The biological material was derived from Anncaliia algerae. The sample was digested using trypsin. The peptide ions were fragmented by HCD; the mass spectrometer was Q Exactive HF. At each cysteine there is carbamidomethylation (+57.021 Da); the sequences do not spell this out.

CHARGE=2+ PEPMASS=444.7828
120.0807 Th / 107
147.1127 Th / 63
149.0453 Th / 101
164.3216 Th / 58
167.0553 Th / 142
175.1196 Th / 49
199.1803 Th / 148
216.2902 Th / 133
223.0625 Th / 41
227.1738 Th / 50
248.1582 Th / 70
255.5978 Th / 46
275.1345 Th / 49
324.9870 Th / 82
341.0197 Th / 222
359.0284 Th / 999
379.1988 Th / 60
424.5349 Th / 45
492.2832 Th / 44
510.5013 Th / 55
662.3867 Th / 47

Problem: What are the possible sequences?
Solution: LLVAIMTK
Confidence in the match: 99%

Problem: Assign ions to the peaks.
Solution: 147.1127 y1 | 248.1582 y2 | 379.1988 y3 | 492.2832 y4 | 662.3867 y6 | 227.1738 b2 | 199.1803 a2

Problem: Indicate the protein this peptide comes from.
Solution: Uncharacterized protein (H312_01184, A0A059F349), residues 341 to 348.

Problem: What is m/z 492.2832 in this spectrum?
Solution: m/z 492.2832 is labelled y4, which refers to the last 4 residues (IMTK), charge 1+.

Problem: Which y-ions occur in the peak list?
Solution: y1, y2, y3, y4 and y6.